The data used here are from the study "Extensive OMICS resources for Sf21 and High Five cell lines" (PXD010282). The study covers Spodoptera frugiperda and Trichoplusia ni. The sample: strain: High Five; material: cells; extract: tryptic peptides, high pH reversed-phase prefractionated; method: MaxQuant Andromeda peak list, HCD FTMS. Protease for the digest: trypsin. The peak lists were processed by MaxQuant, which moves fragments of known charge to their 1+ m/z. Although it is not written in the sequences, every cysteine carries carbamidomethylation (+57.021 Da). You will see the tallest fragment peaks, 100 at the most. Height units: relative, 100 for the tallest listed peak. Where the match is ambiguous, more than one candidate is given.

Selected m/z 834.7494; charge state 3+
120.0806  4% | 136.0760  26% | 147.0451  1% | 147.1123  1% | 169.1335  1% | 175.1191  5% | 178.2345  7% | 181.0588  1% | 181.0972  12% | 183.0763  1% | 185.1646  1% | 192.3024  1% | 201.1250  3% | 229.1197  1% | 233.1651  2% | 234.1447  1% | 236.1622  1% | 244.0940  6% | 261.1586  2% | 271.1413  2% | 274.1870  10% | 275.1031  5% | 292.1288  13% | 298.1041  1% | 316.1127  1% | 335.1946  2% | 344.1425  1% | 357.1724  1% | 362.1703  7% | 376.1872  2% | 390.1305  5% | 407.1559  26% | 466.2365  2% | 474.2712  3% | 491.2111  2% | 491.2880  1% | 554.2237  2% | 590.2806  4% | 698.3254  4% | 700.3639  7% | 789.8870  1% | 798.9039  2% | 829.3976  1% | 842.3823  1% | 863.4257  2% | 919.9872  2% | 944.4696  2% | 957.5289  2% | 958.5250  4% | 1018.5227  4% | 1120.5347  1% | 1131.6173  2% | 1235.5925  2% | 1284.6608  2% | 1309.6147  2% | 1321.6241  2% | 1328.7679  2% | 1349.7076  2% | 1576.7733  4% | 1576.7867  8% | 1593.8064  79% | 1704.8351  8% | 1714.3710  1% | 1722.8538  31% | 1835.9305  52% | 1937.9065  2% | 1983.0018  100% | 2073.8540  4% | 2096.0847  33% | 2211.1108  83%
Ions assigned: [(175.1191, "y1 +R"), (274.1870, "y2 +V"), (474.2712, "y4 +AE"), (700.3639, "y6 +PE"), (829.3976, "y7 +E"), (1593.8064, "y14"), (1722.8538, "y15 +E"), (1835.9305, "y16 +L"), (1983.0018, "y17 +F"), (2096.0847, "y18 +I"), (2211.1108, "y19 +D"), (292.1288, "b2 +YQ"), (407.1559, "b3 +D"), (1235.5925, "y11-NH3"), (1576.7733, "y14-NH3"), (1704.8351, "y15-H2O"), (275.1031, "b2-NH3"), (390.1305, "b3-NH3"), (201.1250, "internal-DI-CO"), (229.1197, "internal-DI"), (233.1651, "internal-IF-CO"), (244.0940, "internal-QD"), (261.1586, "internal-IF"), (376.1872, "internal-DIF"), (120.0806, "imm. F"), (136.0760, "imm. Y")]
Candidate sequences: {"YQDIFLEPMLN[Ammonia-loss]GLREPEAEVR": "moderate"}
Observed mass: 2501.226 Da